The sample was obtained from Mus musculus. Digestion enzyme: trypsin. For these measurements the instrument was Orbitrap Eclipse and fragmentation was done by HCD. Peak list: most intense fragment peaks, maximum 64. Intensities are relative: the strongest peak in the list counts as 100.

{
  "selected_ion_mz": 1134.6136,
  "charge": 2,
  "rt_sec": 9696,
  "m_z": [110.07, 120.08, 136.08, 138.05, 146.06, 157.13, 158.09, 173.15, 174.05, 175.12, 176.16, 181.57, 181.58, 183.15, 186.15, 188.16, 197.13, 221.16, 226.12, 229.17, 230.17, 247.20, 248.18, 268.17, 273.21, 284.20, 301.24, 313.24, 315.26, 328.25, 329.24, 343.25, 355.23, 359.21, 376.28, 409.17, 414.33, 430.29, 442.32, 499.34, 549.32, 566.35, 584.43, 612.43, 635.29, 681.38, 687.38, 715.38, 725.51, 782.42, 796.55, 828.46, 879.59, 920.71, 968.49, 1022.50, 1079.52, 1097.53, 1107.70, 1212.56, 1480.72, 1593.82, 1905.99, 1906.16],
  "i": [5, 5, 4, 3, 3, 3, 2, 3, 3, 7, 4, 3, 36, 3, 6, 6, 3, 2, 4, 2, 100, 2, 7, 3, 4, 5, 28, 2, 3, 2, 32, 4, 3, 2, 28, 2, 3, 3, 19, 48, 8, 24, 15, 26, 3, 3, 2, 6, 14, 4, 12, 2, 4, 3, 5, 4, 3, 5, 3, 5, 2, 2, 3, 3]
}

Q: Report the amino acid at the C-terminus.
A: K (lysine).

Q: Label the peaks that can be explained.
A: 376.28 -> y1 +K[+229.1629]; 566.35 -> y2 +W[+3.9949]; 681.38 -> y3 +D; 782.42 -> y4 +T; 968.49 -> y6 +GE; 1097.53 -> y7 +E; 1212.56 -> y8 +D; 329.24 -> b1 +[+229.1629]-V; 442.32 -> b2 +L; 499.34 -> b3 +G; 612.43 -> b4 +I; 725.51 -> b5 +L; 796.55 -> b6 +A; 549.32 -> y2-NH3; 1079.52 -> y7-H2O; 879.59 -> b7-CH4SO; 1107.70 -> b9-CH4SO; 301.24 -> a1; 414.33 -> a2; 584.43 -> a4; 284.20 -> internal LGI; 355.23 -> internal GILA; 230.17 -> tag ion

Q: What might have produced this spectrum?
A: [+229.1629]-VLGILAM[+15.9949]IDEGETDW[+3.9949]K[+229.1629]
Confidence in the match: high